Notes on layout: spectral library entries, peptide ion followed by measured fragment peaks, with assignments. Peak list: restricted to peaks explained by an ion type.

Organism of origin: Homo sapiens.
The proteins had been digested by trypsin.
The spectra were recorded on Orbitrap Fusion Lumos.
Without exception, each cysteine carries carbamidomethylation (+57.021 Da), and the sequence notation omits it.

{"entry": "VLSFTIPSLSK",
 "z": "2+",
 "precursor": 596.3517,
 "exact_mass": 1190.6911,
 "m_z": [979.543, 892.511, 745.444, 644.397, 531.314, 513.305, 336.155, 318.145, 300.191, 282.182, 234.144, 213.160, 185.165, 147.113, 129.102, 120.081],
 "int": [79, 14, 32, 15, 100, 7, 9, 8, 7, 7, 7, 37, 78, 11, 30, 26],
 "ion": ["y9+", "y8+", "y7+", "y6+", "y5+", "y5-H2O+", "int SFT", "int SFT-H2O", "b3+", "b3-H2O+", "y2+", "b2+", "a2+", "y1+", "y1-H2O+", "immonium F"]}
Confidence: firm

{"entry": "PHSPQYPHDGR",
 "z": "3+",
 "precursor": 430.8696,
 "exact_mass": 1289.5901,
 "m_z": [969.449, 744.338, 581.278, 529.251, 528.741, 485.229, 484.224, 476.212, 450.206, 398.519, 347.167, 322.149, 313.151, 295.140, 291.142, 242.615, 235.118, 232.140, 226.118, 225.097, 207.123, 136.075],
 "int": [19, 32, 100, 6, 11, 20, 19, 9, 7, 17, 16, 10, 7, 10, 18, 9, 71, 35, 16, 26, 13, 36],
 "ion": ["y8+", "y6+", "y5+", "b5-H2O+", "y9++", "y8++", "y4+", "int SPQY", "int HSPQ", "y10+++", "y3+", "b3+", "int SPQ", "int SPQ-H2O", "y5++", "y4++", "b2+", "y2+", "int PQ", "int HS", "a2+", "immonium Y"]}
Confidence: firm